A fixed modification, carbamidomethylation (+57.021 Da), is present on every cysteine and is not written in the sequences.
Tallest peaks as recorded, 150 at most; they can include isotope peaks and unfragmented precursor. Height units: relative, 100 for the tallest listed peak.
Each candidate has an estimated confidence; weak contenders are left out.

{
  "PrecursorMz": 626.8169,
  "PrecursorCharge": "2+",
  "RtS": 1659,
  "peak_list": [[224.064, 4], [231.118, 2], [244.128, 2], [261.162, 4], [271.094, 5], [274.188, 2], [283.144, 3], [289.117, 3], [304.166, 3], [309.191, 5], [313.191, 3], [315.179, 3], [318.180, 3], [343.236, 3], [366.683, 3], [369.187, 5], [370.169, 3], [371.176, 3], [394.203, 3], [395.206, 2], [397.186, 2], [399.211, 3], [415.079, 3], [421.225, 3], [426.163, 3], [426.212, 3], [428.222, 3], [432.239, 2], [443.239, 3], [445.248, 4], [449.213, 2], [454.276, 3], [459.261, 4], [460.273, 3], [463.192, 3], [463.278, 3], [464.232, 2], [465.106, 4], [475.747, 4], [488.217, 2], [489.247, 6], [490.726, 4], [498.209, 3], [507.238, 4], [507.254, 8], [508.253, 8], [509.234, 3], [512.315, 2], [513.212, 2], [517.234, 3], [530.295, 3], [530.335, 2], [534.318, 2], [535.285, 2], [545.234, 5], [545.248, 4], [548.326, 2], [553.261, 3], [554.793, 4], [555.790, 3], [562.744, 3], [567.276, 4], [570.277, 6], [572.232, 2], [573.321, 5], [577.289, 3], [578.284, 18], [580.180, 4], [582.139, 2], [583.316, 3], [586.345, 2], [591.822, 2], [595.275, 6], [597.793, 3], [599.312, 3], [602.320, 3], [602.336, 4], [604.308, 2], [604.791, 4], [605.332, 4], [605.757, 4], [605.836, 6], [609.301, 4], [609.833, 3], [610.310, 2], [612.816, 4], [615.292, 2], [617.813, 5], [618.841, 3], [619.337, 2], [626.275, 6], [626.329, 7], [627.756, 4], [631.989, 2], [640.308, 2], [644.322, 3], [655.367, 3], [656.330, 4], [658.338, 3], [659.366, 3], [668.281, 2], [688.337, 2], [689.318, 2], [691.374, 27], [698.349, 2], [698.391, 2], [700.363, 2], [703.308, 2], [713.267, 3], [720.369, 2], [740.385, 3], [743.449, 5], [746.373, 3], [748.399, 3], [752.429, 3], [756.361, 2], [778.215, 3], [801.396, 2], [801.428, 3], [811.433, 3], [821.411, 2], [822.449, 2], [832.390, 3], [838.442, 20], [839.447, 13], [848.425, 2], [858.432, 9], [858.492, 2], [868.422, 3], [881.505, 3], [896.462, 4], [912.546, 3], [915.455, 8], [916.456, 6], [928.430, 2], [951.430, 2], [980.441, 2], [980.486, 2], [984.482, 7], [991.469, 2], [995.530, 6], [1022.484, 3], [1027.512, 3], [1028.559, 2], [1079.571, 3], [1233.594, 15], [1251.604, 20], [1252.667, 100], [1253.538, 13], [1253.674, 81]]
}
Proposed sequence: GNSGVFLASTGSR
Match confidence: probable, 90%
Runners-up: n/a
PTMs: none
Calculated mass: 1251.6208 Da
Precursor mass error: -1.2 ppm
Bonds covered: 5 of 12
Source protein: Endo-1,3-1,4-beta glucanase-related protein (CCNA_01698, A0A0H3C8R4)
Order taken from the database: G1-V5, S9-G11, S12-R13
Peaks accounted for: b5-H2O 397.186, y5-H2O 489.247, y5 507.254, b6-NH3 545.234, y6 578.284, precursor-H2O^2 617.813, y7 691.374, b8 746.373, y8-NH3 821.411, y8 838.442, y8 M+1 839.447, b11 991.469

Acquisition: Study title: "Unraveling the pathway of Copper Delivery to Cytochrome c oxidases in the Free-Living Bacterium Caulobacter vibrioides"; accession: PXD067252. The sample derives from Caulobacter vibrioides NA1000. Conditions of this sample: strain: NA1000; material: whole cells. The peptides come from proteins digested with trypsin. Instrument: timsTOF Pro.